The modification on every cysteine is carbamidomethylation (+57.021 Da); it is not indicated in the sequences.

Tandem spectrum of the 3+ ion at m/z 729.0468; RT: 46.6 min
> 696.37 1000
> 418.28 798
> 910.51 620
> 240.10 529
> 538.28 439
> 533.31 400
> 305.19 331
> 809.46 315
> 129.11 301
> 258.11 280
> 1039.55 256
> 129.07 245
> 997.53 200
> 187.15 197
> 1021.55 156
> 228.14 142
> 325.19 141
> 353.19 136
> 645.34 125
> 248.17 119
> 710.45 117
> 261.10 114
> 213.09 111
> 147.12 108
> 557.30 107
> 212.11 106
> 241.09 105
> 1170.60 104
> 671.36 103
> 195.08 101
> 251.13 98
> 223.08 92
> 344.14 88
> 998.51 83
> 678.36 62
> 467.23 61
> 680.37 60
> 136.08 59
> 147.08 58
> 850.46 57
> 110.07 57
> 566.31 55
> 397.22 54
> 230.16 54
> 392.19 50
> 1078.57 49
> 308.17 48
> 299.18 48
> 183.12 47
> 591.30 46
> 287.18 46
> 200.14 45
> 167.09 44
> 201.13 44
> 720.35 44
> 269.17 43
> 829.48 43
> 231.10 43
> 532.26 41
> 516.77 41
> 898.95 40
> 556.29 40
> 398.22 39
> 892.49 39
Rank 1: [Carbamyl]-GKLTLKTTEMETIYDLGTK
Estimated probability: 55%
Observed mass: 2184.119 Da
Interpreted peaks:
> 696.37 1000 (n/a)
> 418.28 798 (n/a)
> 910.51 620 (n/a)
> 240.10 529 (n/a)
> 538.28 439 (n/a)
> 533.31 400 (n/a)
> 305.19 331 (n/a)
> 809.46 315 (n/a)
> 129.11 301 (n/a)
> 258.11 280 (n/a)
> 1039.55 256 (n/a)
> 129.07 245 (n/a)
> 997.53 200 (n/a)
> 187.15 197 (n/a)
> 1021.55 156 (n/a)
> 228.14 142 (n/a)
> 325.19 141 (n/a)
> 353.19 136 (n/a)
> 645.34 125 (n/a)
> 248.17 119 (n/a)
> 710.45 117 (n/a)
> 261.10 114 (n/a)
> 213.09 111 (n/a)
> 147.12 108 (n/a)
> 557.30 107 (n/a)
> 212.11 106 (n/a)
> 241.09 105 (n/a)
> 1170.60 104 (n/a)
> 671.36 103 (n/a)
> 195.08 101 (n/a)
> 251.13 98 (n/a)
> 223.08 92 (n/a)
> 344.14 88 (n/a)
> 998.51 83 (n/a)
> 678.36 62 (n/a)
> 467.23 61 (n/a)
> 680.37 60 (n/a)
> 136.08 59 (n/a)
> 147.08 58 (n/a)
> 850.46 57 (n/a)
> 110.07 57 (n/a)
> 566.31 55 (n/a)
> 397.22 54 (n/a)
> 230.16 54 (n/a)
> 392.19 50 (n/a)
> 1078.57 49 (n/a)
> 308.17 48 (n/a)
> 299.18 48 (n/a)
> 183.12 47 (n/a)
> 591.30 46 (n/a)
> 287.18 46 (n/a)
> 200.14 45 (n/a)
> 167.09 44 (n/a)
> 201.13 44 (n/a)
> 720.35 44 (n/a)
> 269.17 43 (n/a)
> 829.48 43 (n/a)
> 231.10 43 (n/a)
> 532.26 41 (n/a)
> 516.77 41 (n/a)
> 898.95 40 (n/a)
> 556.29 40 (n/a)
> 398.22 39 (n/a)
> 892.49 39 (y8-H2O)

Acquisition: The specimen is from Homo sapiens. Fragmentation technique: HCD.